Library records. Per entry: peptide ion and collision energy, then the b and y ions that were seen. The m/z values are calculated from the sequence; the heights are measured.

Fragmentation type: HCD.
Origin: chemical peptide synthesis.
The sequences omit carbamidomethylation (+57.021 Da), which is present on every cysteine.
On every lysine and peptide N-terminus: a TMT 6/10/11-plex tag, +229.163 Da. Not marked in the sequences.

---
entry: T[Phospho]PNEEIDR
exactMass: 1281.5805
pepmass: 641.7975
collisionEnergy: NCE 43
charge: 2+
Mz: [175.119, 290.146, 403.230, 411.184, 532.273, 622.280, 661.315, 751.323, 775.358, 872.411, 880.365, 993.449]
int: [100, 7, 14, 13, 12, 2, 5, 1, 9, 24, 1, 1]
ann: ["y1", "y2", "y3", "b1", "y4", "b3", "y5", "b4", "y6", "y7", "b5", "b6"]

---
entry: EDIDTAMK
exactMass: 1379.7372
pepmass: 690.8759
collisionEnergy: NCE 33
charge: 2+
Mz: [359.213, 376.276, 474.240, 507.316, 578.353, 587.324, 679.401, 702.351, 794.428, 803.398, 874.436, 907.512, 1005.476, 1022.539]
int: [30, 42, 97, 27, 19, 23, 91, 100, 38, 17, 33, 56, 25, 30]
ann: ["b1", "y1", "b2", "y2", "y3", "b3", "y4", "b4", "y5", "b5", "b6", "y6", "b7", "y7"]

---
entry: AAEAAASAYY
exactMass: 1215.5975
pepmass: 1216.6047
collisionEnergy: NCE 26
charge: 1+
Mz: [301.207, 345.145, 372.244, 501.287, 572.324, 643.361, 714.398, 801.430, 872.468, 1035.531]
int: [26, 5, 25, 64, 73, 100, 100, 84, 69, 32]
ann: ["b1", "y2", "b2", "b3", "b4", "b5", "b6", "b7", "b8", "b9"]

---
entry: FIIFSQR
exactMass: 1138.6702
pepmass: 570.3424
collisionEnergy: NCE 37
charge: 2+
Mz: [175.119, 303.178, 377.239, 390.210, 490.323, 537.278, 603.407, 650.362, 750.475, 763.446, 837.507, 965.566]
int: [70, 7, 57, 8, 74, 18, 100, 31, 53, 44, 27, 16]
ann: ["y1", "y2", "b1", "y3", "b2", "y4", "b3", "y5", "b4", "y6", "b5", "b6"]

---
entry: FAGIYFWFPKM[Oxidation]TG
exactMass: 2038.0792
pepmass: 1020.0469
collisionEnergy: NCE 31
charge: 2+
Mz: [377.239, 448.276, 505.297, 618.381, 778.433, 781.445, 858.489, 925.501, 928.513, 932.007, 982.531, 1111.581, 1114.592, 1258.649, 1261.661, 1358.714, 1421.713, 1591.818]
int: [52, 46, 49, 100, 84, 75, 47, 32, 76, 9, 11, 18, 45, 15, 51, 17, 15, 6]
ann: ["b1", "b2", "b3", "b4", "y5", "b5", "b10(2+)", "y6", "b6", "b11(2+)", "b12(2+)", "y7", "b7", "y8", "b8", "b9", "y9", "y11"]

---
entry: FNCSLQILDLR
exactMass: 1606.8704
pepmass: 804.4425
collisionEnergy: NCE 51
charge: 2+
Mz: [175.119, 288.203, 377.239, 403.230, 491.282, 651.312, 738.344, 851.428, 979.487]
int: [85, 100, 23, 2, 21, 21, 27, 9, 5]
ann: ["y1", "y2", "b1", "y3", "b2", "b3", "b4", "b5", "b6"]

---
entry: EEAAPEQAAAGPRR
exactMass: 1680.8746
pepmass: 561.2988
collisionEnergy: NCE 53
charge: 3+
Mz: [175.119, 243.151, 278.669, 314.188, 331.220, 349.706, 359.213, 428.273, 485.294, 488.255, 556.331, 559.292, 627.369, 630.330, 698.406, 727.382, 856.425]
int: [50, 3, 2, 3, 18, 1, 40, 1, 2, 100, 2, 86, 2, 53, 1, 2, 4]
ann: ["y1", "y4(2+)", "y5(2+)", "y6(2+)", "y2", "y7(2+)", "b1", "y3", "y4", "b2", "y5", "b3", "y6", "b4", "y7", "b5", "b6"]

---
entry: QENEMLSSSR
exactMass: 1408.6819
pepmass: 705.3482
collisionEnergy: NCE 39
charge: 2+
Mz: [175.119, 262.151, 349.183, 358.229, 436.215, 487.271, 549.299, 601.314, 680.340, 730.357, 809.382, 861.397, 923.425, 974.481, 1052.468, 1061.513, 1235.578]
int: [74, 10, 12, 54, 18, 32, 14, 26, 37, 100, 11, 81, 32, 30, 38, 15, 21]
ann: ["y1", "y2", "y3", "b1", "y4", "b2", "y5", "b3", "y6", "b4", "y7", "b5", "y8", "b6", "y9", "b7", "b9"]

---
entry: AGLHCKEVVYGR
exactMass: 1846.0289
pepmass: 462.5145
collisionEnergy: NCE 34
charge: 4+
Mz: [175.119, 232.140, 301.207, 304.690, 358.229, 375.892, 384.705, 395.204, 418.906, 451.929, 459.582, 471.313, 484.951, 494.272, 516.284, 539.306, 540.324, 558.313, 563.334, 593.341, 608.372, 620.339, 627.855, 677.389, 688.869, 722.383]
int: [9, 5, 2, 32, 26, 29, 15, 26, 77, 32, 21, 100, 8, 39, 2, 1, 55, 3, 2, 18, 14, 97, 4, 2, 7, 14]
ann: ["y1", "y2", "b1", "b4(2+)", "b2", "b6(3+)", "b5(2+)", "y3", "b7(3+)", "b8(3+)", "y9(3+)", "b3", "b9(3+)", "y4", "y11(3+)", "b10(3+)", "y7(2+)", "b11(3+)", "b6(2+)", "y5", "b4", "y8(2+)", "b7(2+)", "b8(2+)", "y9(2+)", "y6"]

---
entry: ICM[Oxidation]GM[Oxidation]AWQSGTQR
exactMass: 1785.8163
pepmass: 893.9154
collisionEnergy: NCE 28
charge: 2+
Mz: [175.119, 343.254, 503.285, 548.279, 862.417]
int: [2, 3, 1, 1, 100]
ann: ["y1", "b1", "b2", "y5", "y7"]

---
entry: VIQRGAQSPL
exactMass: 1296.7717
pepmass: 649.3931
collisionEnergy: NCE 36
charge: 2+
Mz: [229.155, 316.187, 329.239, 427.774, 442.323, 491.803, 535.319, 570.381, 583.846, 854.541, 856.464, 969.548, 982.600, 1069.632]
int: [100, 16, 35, 8, 14, 28, 30, 7, 6, 6, 12, 29, 7, 14]
ann: ["y2", "y3", "b1", "b6(2+)", "b2", "b7(2+)", "b8(2+)", "b3", "b9(2+)", "b6", "y8", "y9", "b7", "b8"]

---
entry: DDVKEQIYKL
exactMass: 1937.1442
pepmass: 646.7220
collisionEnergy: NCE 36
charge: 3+
Mz: [132.102, 345.197, 458.779, 460.224, 489.360, 523.300, 559.292, 587.329, 643.871, 652.423, 690.437, 725.403, 739.971, 765.507, 797.484, 1022.608, 1173.652]
int: [4, 37, 27, 100, 37, 49, 12, 75, 49, 72, 13, 19, 56, 27, 19, 14, 7]
ann: ["y1", "b1", "b4(2+)", "b2", "y2", "b5(2+)", "b3", "b6(2+)", "b7(2+)", "y3", "y7(2+)", "b8(2+)", "y8(2+)", "y4", "y9(2+)", "y6", "b6"]